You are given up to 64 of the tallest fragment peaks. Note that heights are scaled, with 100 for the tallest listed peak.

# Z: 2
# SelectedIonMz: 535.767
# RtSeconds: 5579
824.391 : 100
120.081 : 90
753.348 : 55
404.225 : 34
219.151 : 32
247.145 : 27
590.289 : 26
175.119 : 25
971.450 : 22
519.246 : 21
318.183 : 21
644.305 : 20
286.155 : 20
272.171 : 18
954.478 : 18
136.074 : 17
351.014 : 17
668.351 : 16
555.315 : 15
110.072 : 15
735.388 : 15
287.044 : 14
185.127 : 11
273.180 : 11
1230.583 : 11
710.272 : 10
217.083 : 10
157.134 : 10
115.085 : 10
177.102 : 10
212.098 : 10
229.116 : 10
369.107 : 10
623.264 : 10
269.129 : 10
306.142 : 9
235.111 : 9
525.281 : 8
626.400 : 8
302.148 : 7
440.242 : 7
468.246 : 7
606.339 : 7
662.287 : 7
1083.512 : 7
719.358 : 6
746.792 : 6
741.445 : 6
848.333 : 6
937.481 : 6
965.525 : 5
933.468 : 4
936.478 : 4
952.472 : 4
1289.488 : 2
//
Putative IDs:
1. VFAYADTQR (almost certain, 99%)
Intensity explained: 56% | Cleavages seen: 7 of 8 | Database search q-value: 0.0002
Peak annotations: 120.081 is immonium F, 136.074 is immonium Y, 175.119 is y1, 217.083 is DT internal, 219.151 is a2, 247.145 is b2, 286.155 is y2-NH3, 318.183 is b3, 404.225 is y3, 519.246 is y4, 590.289 is y5, 753.348 is y6, 824.391 is y7, 971.450 is y8

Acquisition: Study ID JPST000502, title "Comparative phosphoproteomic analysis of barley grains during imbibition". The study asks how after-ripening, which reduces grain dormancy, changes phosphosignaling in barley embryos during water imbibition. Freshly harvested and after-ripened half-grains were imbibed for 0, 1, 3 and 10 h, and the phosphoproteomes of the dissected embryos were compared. The sample: organism: Hordeum vulgare; strain: Golden Promise; material: embryo; extract: phosphopeptide enrichment (HAMMOC, titania). Protease used: trypsin. The mass spectrometer used for acquisition was TripleTOF 5600.